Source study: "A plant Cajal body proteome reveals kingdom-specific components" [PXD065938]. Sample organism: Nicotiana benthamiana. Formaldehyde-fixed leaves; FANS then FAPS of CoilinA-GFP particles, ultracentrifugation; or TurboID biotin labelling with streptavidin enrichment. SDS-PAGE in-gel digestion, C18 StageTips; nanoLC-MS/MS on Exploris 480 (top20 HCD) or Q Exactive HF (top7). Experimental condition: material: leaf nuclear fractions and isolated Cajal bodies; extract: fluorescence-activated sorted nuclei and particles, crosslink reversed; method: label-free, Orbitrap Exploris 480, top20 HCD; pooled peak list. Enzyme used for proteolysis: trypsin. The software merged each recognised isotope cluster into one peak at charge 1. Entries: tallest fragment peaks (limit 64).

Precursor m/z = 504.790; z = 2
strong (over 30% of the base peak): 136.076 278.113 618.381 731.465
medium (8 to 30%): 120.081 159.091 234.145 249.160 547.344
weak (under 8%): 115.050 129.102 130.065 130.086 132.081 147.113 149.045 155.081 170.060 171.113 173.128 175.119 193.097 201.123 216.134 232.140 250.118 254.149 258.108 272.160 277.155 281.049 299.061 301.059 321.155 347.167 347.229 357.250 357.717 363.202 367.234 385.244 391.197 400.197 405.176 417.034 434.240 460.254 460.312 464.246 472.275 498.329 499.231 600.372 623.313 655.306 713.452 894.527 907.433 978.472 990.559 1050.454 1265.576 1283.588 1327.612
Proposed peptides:
1. GGYLASLISK [confident]
PTMs: none | Bond coverage: 8 of 9 | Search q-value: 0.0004 | Measured neutral mass: 1007.565 Da | Residues whose order the peaks leave open: none
Peak assignments: 115.050 (b2) | 129.102 (y1-H2O) | 130.086 (y1-NH3) | 136.076 (imm Y) | 147.113 (y1) | 173.128 (int. SL-CO) | 201.123 (int. SL) | 216.134 (y2-H2O) | 234.145 (y2) | 249.160 (int. YL-CO) | 250.118 (a3) | 254.149 (int. LAS-H2O) | 272.160 (int. LAS) | 277.155 (int. YL) | 278.113 (b3) | 347.229 (y3) | 363.202 (a4) | 385.244 (int. LASL) | 391.197 (b4) | 460.312 (y4) | 547.344 (y5) | 600.372 (y6-H2O) | 618.381 (y6) | 713.452 (y7-H2O) | 731.465 (y7) | 894.527 (y8)